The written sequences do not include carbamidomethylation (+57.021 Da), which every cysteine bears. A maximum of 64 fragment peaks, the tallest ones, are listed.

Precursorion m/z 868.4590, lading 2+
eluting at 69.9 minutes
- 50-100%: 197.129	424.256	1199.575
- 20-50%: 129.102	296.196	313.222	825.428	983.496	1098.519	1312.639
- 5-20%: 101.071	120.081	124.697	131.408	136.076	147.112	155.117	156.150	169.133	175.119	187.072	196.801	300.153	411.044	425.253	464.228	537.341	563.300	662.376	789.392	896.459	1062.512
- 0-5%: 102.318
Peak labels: {"197.129": "b2", "424.256": "b4", "1199.575": "y11", "983.496": "y9", "1312.639": "y12", "1098.519": "y10", "296.196": "b3", "825.428": "y7", "464.228": "y4", "175.119": "y1", "662.376": "y6", "537.341": "b5", "169.133": "a2", "101.071": "immonium Q", "896.459": "y8", "563.300": "y5", "136.076": "immonium Y"}
Likeliest peptide: (+26)-IGVQLTDSAYVVASMR (0.85)
Calculated monoisotopic mass: 1734.8975 Da; Error: +3.4 ppm; Protein match: Phosphoenolpyruvate carboxykinase [GTP], mitochondrial (PCK2, Q16822); Protein positions: 174-189; Stretches of unproven order: I1-G2, A13-M15

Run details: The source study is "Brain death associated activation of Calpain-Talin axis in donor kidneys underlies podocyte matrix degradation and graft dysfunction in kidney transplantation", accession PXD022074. Sample: Homo sapiens. The sample: run type: fraction series; material: kidney cortex biopsy, pooled; fraction: gel slice 11. Digestion of the proteins employed trypsin. MS/MS acquired on Q Exactive HF.